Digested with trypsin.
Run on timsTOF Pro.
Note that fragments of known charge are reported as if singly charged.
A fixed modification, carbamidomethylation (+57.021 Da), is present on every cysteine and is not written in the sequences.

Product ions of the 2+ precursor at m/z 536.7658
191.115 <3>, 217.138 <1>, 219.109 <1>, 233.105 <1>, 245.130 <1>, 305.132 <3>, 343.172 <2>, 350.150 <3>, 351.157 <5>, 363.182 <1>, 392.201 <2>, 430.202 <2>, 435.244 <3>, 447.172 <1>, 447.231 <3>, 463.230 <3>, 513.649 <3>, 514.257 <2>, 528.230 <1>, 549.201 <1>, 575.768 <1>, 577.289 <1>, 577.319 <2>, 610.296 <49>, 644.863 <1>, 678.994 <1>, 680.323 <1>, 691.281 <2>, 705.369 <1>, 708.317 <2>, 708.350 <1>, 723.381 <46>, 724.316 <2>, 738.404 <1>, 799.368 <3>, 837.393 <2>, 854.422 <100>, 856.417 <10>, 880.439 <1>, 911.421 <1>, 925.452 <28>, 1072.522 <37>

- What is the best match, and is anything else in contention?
  FAMIYNWK
Match probability: 0.99

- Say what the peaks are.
  191.115 -> a2; 219.109 -> b2; 245.130 -> internal MI; 350.150 -> b3; 430.202 -> y3-NH3; 447.231 -> y3; 463.230 -> b4; 610.296 -> y4; 723.381 -> y5; 837.393 -> y6-NH3; 854.422 -> y6; 925.452 -> y7; 1072.522 -> prec